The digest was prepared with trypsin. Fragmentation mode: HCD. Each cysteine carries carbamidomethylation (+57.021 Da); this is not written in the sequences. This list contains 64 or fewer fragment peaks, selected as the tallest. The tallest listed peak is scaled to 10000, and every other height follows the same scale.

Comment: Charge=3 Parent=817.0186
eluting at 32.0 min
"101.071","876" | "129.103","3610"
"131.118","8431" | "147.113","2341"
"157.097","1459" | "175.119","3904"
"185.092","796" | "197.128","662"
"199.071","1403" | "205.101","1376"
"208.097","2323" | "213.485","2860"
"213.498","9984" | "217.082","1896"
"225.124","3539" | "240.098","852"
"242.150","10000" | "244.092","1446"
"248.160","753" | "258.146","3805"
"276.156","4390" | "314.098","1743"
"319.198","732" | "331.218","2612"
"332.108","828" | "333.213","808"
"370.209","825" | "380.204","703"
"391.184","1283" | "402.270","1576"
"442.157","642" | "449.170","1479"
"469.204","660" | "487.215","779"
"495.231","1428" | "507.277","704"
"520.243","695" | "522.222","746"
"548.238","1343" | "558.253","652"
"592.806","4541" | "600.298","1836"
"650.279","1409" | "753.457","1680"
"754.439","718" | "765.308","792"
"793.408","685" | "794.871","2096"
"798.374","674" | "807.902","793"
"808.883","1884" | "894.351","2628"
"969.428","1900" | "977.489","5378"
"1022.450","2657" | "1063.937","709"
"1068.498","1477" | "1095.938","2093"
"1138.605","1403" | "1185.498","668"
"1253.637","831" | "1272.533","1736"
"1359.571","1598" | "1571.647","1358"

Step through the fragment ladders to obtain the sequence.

Taking the precursor at m/z 817.0186 with its charge of 3+, we get a neutral mass of 2448.034 Da.

The y-ion series, read from the C-terminus, with a start of 19.018 (water plus a proton):
y1 147.113: +128.095 = K
y2 276.156: +129.043 = E
y3 391.184: +115.028 = D
y4 522.222: +131.038 = M
y5 650.279: +128.057 = Q
y6 765.308: +115.029 = D
y7 894.351: +129.043 = E
y8 1022.450: +128.099 = K
y9 1185.498: +163.048 = Y
y10 1272.533: +87.035 = S
y11 1359.571: +87.038 = S
What remains between the final y ion and the whole peptide (MH+)? 1089.47 = an open gap

We read the b series from the N-terminus, starting from a proton (1.007):
b2 242.150: +241.143 = a gap that fits L/I + Q (order open)
b3 370.209: +128.059 = Q

The complement of y 1359.571 lies 720.27 from b 370.209: an open gap

Result: [241.143 Da]Q[720.27 Da]SSYKEDQMDEK, incomplete where a mass is shown.

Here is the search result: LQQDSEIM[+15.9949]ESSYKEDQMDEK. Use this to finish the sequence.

LQ weighs 241.143, for the gap of 241.143.
DSEIM[+15.9949]E weighs 720.264, for the gap of 720.27.
The peptide's calculated mass is 2448.031 Da.

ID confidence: 0.99
Labelled peaks:
m/z 242.150: b2
m/z 276.156: y2
m/z 258.146: y2-H2O
m/z 129.103: y1-H2O
m/z 225.124: b2-NH3
m/z 1022.450: y8
m/z 894.351: y7
m/z 147.113: y1
m/z 1095.938: y18-NH3 2+
m/z 314.098: int DSE-H2O
m/z 1272.533: y10
m/z 1359.571: y11
m/z 650.279: y5
m/z 1571.647: y13-CH4SO
m/z 391.184: y3
m/z 101.071: Q immonium
m/z 332.108: int DSE
m/z 370.209: b3
m/z 765.308: y6
m/z 522.222: y4
m/z 1185.498: y9